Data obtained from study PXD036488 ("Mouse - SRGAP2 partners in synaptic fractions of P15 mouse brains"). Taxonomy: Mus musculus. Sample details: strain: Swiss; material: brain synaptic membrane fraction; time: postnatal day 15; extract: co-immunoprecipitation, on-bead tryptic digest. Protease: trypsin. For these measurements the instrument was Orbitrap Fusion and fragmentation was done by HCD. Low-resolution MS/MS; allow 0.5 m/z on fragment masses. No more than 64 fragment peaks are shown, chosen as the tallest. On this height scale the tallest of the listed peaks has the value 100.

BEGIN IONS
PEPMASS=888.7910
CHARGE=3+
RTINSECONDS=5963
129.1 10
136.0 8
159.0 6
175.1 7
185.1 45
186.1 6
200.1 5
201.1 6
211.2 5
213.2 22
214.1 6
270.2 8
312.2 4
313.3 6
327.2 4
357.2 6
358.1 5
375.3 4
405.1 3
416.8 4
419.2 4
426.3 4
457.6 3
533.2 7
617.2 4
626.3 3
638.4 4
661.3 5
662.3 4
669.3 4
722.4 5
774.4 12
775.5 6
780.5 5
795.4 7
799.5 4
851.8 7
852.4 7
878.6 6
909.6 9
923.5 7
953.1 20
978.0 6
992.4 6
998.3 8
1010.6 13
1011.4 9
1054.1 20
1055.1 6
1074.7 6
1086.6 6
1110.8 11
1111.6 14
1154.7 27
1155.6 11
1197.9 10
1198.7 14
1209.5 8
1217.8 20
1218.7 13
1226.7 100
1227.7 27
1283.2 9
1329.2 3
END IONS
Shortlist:
1. VLGSSNSDSDLFSRLAQILQNGSQK 0.99
Modified residues: none; Theoretical neutral mass: 2663.3515 Da; Precursor error: -0.1 ppm; Matched intensity: 58%; Cleavages seen: 15 of 24; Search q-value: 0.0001; Taxon: Mus musculus; Stretches of unproven order: D10-L11, F12-L15, A16-I18, G22-K25
Annotated peaks:
ion	m/z
y1-H2O	129.1
a2	185.1
b2	213.2
b3	270.2
b4	357.2
y4	419.2
b5-H2O	426.3
y5	533.2
y6	661.3
y7	774.4
y7 13C	775.5
y14²⁺	795.4
y16²⁺	909.6
y17²⁺	953.1
y18²⁺	1010.6
y19²⁺	1054.1
y10	1086.6
y20²⁺	1110.8
y21²⁺	1154.7
y22²⁺	1197.9
y23-H2O²⁺	1217.8
y23²⁺	1226.7
y24²⁺	1283.2